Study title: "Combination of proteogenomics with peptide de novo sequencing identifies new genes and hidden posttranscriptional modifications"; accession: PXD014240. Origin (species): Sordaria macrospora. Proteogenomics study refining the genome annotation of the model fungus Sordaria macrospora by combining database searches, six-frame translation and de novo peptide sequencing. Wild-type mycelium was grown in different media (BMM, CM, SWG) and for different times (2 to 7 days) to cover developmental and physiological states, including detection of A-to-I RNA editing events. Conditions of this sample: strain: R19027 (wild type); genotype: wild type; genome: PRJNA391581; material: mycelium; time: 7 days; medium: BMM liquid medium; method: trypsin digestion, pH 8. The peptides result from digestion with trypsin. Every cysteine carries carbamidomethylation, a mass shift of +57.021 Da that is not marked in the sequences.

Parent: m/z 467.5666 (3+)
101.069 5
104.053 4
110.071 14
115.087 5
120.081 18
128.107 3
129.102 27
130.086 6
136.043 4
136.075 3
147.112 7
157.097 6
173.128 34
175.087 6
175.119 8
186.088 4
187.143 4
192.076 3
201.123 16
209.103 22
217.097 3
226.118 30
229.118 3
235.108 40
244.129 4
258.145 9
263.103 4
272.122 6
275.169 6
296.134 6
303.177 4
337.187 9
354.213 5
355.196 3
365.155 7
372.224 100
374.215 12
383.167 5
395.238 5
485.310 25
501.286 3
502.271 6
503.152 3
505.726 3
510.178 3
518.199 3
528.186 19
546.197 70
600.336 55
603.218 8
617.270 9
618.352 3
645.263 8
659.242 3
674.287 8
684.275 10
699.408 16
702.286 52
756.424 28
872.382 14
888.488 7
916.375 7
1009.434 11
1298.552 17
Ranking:
1. AHSSM[+31.9898]VGVDLPQK (prob. 0.90)
Elemental formula: C58H97N17O21S | Theoretical neutral mass: 1399.6766 Da | Share of listed intensity explained: 70% | Source protein: Phosphoglycerate kinase (SMACR_03048, A0A8S8ZW14) | Species: Sordaria macrospora | Observed mass: 1399.678 Da | Order not fixed by the main ion series: A1-H2
Ions assigned: 372.224 is y3, 546.197 is b5, 600.336 is y5, 702.286 is b7, 226.118 is internal PQ, 756.424 is y7, 129.102 is y1-H2O, 485.310 is y4, 209.103 is b2, 528.186 is b5-H2O, 201.123 is internal DL-CO, 699.408 is y6, 110.071 is imm. H, 684.275 is b7-H2O, 617.270 is a6, 258.145 is y2-NH3, 674.287 is a7, 645.263 is b6, 365.155 is b4-H2O, 916.375 is b9, 147.112 is y1, 272.122 is internal GVD, 296.134 is b3, 157.097 is internal VG, 130.086 is y1-NH3, 275.169 is y2, 383.167 is b4, 101.069 is imm. Q, 354.213 is y3-H2O, 104.053 is imm. M, 518.199 is a5, 229.118 is internal DL, 355.196 is y3-NH3